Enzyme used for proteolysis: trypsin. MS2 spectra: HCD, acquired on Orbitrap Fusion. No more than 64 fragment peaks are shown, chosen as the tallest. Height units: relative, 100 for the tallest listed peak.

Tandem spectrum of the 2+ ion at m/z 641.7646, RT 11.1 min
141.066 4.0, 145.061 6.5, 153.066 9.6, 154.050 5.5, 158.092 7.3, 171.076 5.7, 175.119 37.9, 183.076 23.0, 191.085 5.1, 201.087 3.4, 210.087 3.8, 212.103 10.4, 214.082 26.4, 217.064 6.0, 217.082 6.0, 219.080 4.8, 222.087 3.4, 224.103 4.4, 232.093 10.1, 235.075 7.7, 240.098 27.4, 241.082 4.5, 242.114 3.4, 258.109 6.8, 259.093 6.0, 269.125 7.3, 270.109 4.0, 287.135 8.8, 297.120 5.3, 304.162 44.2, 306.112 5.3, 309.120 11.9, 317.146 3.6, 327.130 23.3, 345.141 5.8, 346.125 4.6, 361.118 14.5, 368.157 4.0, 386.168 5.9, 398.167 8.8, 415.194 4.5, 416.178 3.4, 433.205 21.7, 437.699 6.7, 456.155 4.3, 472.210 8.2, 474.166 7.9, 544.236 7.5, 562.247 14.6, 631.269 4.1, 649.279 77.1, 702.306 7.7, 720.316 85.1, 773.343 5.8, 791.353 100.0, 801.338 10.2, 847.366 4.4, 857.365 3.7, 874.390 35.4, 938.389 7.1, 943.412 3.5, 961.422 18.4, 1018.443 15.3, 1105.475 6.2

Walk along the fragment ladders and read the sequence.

For precursor m/z 641.7646 and charge 2+: neutral mass 1281.515 Da.

Stepping through the y ions from the C-terminus, beginning from water plus a proton (19.018):
y1 175.119: +156.101 = R
y2 304.162: +129.043 = E
y3 433.205: +129.043 = E
y4 562.247: +129.042 = E
y5 649.279: +87.032 = S
y6 720.316: +71.037 = A
y7 791.353: +71.037 = A
y8 938.389: +147.036 = M(+15.99)
End of the y ladder to MH+: 344.13 = a gap, not read here

b series | from N-terminus | start H+ (1.007):
b2 201.087: +200.080 = a gap that may be A + E (this step gives no order)
b3 258.109: +57.022 = G
b4 345.141: +87.032 = S

Reading, N- to C-terminus: [gap 200.080]GSM[+15.9949]AASEEER (unresolved stretches are given as masses).

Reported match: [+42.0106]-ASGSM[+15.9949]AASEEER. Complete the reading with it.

200.080: [+42.0106]-AS, 200.080 by calculation
The whole peptide comes to 1281.514 Da, against 1281.515 measured.

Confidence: firm, 99%
Assigned peaks: 145.061: internal-SG; 158.092: y1-NH3; 175.119: y1; 183.076: b2-H2O; 191.085: internal-M[+15.9949]A-CO; 201.087: b2; 214.082: internal-SGS-H2O; 217.064: internal-SM[+15.9949]-H2O; 217.082: internal-SE; 219.080: internal-M[+15.9949]A; 232.093: internal-SGS; 235.075: internal-SM[+15.9949]; 240.098: b3-H2O; 241.082: internal-EE-H2O; 258.109: b3; 259.093: internal-EE; 287.135: y2-NH3; 304.162: y2; 306.112: internal-SM[+15.9949]A; 317.146: a4; 327.130: b4-H2O; 345.141: b4; 346.125: internal-SEE; 415.194: y3-H2O; 416.178: y3-NH3; 433.205: y3; 474.166: b5-H2O; 544.236: y4-H2O; 562.247: y4; 631.269: y5-H2O; 649.279: y5; 702.306: y6-H2O; 720.316: y6; 773.343: y7-H2O; 791.353: y7; 874.390: y8-CH4SO; 938.389: y8; 961.422: y9-CH4SO; 1018.443: y10-CH4SO; 1105.475: y11-CH4SO